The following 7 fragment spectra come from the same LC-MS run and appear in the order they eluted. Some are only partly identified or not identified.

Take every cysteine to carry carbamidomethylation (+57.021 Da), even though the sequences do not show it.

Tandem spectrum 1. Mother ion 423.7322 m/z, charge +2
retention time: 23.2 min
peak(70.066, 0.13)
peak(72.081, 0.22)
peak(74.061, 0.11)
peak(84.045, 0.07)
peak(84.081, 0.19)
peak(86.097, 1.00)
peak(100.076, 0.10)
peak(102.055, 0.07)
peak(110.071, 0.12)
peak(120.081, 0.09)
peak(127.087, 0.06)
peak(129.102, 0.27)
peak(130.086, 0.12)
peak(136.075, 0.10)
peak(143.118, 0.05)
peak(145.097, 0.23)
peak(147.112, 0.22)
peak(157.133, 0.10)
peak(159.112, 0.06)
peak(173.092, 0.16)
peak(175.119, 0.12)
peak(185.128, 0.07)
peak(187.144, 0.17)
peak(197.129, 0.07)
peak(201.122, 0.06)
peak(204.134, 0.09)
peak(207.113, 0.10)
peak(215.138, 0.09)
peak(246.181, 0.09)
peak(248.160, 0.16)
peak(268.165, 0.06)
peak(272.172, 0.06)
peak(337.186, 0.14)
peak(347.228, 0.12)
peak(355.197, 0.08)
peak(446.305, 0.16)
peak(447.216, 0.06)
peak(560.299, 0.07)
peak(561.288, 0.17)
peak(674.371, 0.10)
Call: ATIDAEVK
Conf.: 65%
Other possibilities: none
Measured neutral mass: 845.450 Da
Peak identities:
peak(70.066, 0.13) unknown
peak(72.081, 0.22) V immonium
peak(74.061, 0.11) T immonium
peak(84.045, 0.07) E-H2O immonium
peak(84.081, 0.19) K-NH3 immonium
peak(86.097, 1.00) L/I immonium
peak(100.076, 0.10) unknown
peak(102.055, 0.07) E immonium
peak(110.071, 0.12) unknown
peak(120.081, 0.09) unknown
peak(127.087, 0.06) unknown
peak(129.102, 0.27) y(1)-H2O
peak(130.086, 0.12) y(1)-NH3
peak(136.075, 0.10) unknown
peak(143.118, 0.05) unknown
peak(145.097, 0.23) a(2)
peak(147.112, 0.22) y(1)
peak(157.133, 0.10) unknown
peak(159.112, 0.06) unknown
peak(173.092, 0.16) b(2)
peak(175.119, 0.12) unknown
peak(185.128, 0.07) unknown
peak(187.144, 0.17) int TI-CO
peak(197.129, 0.07) int TI-H2O
peak(201.122, 0.06) unknown
peak(204.134, 0.09) unknown
peak(207.113, 0.10) unknown
peak(215.138, 0.09) int TI
peak(246.181, 0.09) y(2)
peak(248.160, 0.16) unknown
peak(268.165, 0.06) b(3)-H2O
peak(272.172, 0.06) unknown
peak(337.186, 0.14) unknown
peak(347.228, 0.12) unknown
peak(355.197, 0.08) unknown
peak(446.305, 0.16) unknown
peak(447.216, 0.06) unknown
peak(560.299, 0.07) unknown
peak(561.288, 0.17) y(5)
peak(674.371, 0.10) y(6)

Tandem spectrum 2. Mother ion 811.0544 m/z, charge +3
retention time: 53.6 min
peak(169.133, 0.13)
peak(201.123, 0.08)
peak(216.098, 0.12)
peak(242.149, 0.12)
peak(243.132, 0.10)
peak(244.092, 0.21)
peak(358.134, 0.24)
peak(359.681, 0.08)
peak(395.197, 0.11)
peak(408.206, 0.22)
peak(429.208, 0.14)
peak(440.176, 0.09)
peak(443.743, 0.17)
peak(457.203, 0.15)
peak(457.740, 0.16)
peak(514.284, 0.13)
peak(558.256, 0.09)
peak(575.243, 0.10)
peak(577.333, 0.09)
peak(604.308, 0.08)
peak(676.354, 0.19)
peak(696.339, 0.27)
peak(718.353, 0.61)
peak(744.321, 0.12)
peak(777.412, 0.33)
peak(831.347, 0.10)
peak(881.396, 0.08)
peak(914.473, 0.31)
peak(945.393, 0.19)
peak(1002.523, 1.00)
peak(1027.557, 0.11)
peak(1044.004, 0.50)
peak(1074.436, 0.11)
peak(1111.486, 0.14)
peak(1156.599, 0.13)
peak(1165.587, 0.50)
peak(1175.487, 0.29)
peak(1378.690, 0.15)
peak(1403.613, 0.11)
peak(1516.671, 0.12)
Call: unidentified
Measured neutral mass: 2430.141 Da
Some peaks fit a peptide that may have been co-isolated: KM[Oxidation]AASVNPVIEVTENSGEYTM[Oxidation]K [z=3] - 395.20 = y(3), 558.26 = y(4), 604.31 = b(6), 718.35 = b(7), 744.32 = y(6), 914.47 = b(9), 945.39 = y(8), 1027.56 = b(10), 1074.44 = y(9), 1156.60 = b(11), 1175.49 = y(10)

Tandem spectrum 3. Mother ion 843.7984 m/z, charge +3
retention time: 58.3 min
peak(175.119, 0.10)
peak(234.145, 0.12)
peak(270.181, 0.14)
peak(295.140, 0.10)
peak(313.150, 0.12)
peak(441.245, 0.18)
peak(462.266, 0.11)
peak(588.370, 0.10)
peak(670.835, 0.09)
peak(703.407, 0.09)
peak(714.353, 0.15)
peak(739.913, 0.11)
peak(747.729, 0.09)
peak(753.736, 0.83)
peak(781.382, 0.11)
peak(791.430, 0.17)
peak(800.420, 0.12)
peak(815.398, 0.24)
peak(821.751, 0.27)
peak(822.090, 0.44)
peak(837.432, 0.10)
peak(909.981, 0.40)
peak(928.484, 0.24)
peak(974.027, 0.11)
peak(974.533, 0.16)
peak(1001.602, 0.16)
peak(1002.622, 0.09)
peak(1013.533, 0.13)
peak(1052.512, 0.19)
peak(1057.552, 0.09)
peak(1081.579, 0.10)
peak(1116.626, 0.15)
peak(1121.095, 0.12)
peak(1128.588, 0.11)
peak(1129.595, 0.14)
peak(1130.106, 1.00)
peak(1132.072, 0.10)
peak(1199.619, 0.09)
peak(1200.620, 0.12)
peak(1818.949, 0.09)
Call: not identified
Measured neutral mass: 2528.373 Da
Some peaks fit a peptide that may have been co-isolated: GVIPSQKPQDAYKDGLKDLAGLSK [z=3] - 234.15 = y(2), 270.18 = b(3), 588.37 = y(6), 1001.60 = y(10), 1116.63 = y(11), 1818.95 = y(17)

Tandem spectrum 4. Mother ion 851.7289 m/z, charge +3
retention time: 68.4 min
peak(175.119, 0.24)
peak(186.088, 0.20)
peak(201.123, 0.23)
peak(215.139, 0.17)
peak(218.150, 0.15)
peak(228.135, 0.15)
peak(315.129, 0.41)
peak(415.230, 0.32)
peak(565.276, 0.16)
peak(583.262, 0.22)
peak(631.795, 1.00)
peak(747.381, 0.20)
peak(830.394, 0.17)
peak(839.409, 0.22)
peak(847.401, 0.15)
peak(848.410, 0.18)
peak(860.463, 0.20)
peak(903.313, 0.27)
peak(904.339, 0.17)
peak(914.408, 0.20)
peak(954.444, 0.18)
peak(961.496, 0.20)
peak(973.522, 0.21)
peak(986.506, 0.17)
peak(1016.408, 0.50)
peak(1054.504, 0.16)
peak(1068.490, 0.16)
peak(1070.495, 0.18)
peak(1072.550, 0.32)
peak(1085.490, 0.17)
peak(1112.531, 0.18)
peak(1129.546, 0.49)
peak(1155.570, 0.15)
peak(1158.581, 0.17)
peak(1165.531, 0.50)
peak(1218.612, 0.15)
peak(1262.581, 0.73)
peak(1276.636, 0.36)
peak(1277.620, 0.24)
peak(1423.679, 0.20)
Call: unknown
Measured neutral mass: 2552.165 Da

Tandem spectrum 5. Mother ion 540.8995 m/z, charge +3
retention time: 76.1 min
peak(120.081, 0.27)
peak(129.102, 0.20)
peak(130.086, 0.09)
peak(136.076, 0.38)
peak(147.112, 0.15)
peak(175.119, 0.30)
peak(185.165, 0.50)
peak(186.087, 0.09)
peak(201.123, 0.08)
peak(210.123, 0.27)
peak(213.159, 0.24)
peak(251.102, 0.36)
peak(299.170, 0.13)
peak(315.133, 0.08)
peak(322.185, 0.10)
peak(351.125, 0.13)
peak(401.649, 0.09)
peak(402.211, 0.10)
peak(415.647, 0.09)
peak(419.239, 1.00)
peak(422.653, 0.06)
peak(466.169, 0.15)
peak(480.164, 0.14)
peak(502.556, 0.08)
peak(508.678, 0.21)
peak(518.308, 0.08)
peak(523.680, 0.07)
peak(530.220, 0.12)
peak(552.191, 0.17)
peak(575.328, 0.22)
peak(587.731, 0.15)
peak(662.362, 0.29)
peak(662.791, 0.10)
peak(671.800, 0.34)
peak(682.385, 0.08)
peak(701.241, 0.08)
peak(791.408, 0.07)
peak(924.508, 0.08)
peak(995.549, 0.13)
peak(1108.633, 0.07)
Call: no confident match
Measured neutral mass: 1619.677 Da

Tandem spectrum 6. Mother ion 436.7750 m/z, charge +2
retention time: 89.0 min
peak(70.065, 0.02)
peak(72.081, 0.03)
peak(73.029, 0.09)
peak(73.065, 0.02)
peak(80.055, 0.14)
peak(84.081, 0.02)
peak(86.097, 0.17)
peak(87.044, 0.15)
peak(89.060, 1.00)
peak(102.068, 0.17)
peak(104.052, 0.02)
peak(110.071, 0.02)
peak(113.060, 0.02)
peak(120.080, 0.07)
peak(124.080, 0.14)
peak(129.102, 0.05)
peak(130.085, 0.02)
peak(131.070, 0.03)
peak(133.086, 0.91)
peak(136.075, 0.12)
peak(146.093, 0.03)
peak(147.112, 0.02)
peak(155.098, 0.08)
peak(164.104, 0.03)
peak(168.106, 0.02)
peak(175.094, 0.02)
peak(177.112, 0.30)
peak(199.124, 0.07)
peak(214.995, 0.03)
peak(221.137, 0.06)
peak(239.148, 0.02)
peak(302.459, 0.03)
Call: unidentified
Measured neutral mass: 871.535 Da

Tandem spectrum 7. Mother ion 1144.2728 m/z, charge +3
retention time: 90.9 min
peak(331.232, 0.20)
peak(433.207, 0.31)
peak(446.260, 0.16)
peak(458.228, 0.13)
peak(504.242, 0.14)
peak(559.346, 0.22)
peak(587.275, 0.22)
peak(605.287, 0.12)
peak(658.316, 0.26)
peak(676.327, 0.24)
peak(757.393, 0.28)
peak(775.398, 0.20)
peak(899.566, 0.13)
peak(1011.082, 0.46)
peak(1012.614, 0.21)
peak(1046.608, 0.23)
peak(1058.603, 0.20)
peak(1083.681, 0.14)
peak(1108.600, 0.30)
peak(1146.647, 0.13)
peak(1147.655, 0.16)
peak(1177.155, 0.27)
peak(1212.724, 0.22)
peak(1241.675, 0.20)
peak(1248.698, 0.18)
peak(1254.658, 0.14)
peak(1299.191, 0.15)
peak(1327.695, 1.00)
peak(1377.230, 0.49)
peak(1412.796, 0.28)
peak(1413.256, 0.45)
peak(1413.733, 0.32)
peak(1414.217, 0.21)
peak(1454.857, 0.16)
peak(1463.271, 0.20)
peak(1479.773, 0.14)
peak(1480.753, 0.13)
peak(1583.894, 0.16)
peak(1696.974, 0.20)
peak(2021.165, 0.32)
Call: not identified
Measured neutral mass: 3429.797 Da
Some peaks fit a peptide that may have been co-isolated: FGLDATAVGDEGGFAPNILENKEALNLILDAIK [z=3] - 331.23 = y(3), 433.21 = b(4), 446.26 = y(4), 504.24 = b(5), 559.35 = y(5), 676.33 = b(7), 775.40 = b(8), 1083.68 = y(10), 1212.72 = y(11), 1454.86 = y(13), 1583.89 = y(14), 1696.97 = y(15), 2021.17 = y(18)

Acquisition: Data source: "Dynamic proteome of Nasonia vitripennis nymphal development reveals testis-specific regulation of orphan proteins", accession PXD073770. The sample material stems from Nasonia vitripennis. Enzyme: trypsin. Mass spectrometer used: Q Exactive HF.